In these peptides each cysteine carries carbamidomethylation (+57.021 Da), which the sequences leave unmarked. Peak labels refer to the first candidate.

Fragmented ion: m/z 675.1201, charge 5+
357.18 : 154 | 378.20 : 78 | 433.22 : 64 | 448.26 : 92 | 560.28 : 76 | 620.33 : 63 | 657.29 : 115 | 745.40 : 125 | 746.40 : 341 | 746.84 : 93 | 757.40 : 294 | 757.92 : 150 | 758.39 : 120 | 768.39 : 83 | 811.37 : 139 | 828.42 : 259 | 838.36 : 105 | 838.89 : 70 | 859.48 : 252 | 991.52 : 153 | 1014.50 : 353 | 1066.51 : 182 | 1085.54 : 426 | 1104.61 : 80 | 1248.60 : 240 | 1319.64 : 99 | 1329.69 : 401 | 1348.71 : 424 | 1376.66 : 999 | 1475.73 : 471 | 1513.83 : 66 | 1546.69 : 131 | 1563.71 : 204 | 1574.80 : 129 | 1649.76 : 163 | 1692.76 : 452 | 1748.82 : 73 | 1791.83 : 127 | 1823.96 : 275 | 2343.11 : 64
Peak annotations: y13 at 1376.66; y14 at 1475.73; y10 at 1085.54; y9 at 1014.50; y8 at 828.42; y11 at 1248.60; y15 at 1574.80; y12 at 1319.64; y4 at 378.20; y6 at 620.33
Peptide candidates:
* AHEGSTGK(+100.02)IAAGMDGNAEVVGAYAWAHELSSGK (less likely, 35%)
Precursor neutral mass: 3370.564 Da

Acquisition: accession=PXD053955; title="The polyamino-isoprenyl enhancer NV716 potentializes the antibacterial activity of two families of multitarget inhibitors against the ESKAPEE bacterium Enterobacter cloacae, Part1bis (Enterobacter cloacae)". The sample was sourced from Enterobacter cloacae. Sample conditions: strain: ATCC 23355; material: cell lysate; extract: streptavidin enrichment of click-labelled proteins. Proteolysis: trypsin. Instrument of acquisition: Q Exactive Plus. Fragments with a clear isotope pattern were recalculated as singly charged ions.